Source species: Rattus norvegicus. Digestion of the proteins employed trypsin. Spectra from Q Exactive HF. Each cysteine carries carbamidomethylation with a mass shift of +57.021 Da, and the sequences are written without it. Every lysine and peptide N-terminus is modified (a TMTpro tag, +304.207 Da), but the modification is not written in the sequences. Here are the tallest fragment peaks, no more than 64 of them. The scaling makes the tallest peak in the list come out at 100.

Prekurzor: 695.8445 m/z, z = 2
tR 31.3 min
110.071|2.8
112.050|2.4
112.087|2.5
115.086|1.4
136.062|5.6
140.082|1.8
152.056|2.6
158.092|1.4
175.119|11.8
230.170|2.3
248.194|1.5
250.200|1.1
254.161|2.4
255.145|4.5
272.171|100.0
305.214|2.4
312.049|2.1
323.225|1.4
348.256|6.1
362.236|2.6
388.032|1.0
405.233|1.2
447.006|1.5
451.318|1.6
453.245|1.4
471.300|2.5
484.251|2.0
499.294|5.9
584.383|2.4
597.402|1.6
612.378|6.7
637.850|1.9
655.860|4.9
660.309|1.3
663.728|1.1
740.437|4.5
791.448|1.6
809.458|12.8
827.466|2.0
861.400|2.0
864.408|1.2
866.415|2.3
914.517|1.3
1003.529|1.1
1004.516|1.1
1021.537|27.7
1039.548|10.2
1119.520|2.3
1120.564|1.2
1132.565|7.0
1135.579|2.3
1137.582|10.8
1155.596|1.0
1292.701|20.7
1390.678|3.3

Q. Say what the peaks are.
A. 272.17 is y2, 1021.54 is b7-H3PO4, 809.46 is b5-H3PO4, 175.12 is y1, 612.38 is b3, 499.29 is b2, 255.15 is y2-NH3, 740.44 is b4, 1390.68 is precursor, 110.07 is imm. H, 362.24 is b1, 471.30 is a2, 112.09 is imm. R-NH3, 305.21 is cleaved tag, 584.38 is a3, 254.16 is y2-H2O, 1119.52 is b7, 484.25 is y4, 158.09 is y1-NH3, 405.23 is b5-H3PO4²⁺

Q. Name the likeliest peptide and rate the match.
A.
  GHLQS[+79.9663]PDPR	99%

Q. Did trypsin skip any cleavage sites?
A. None present.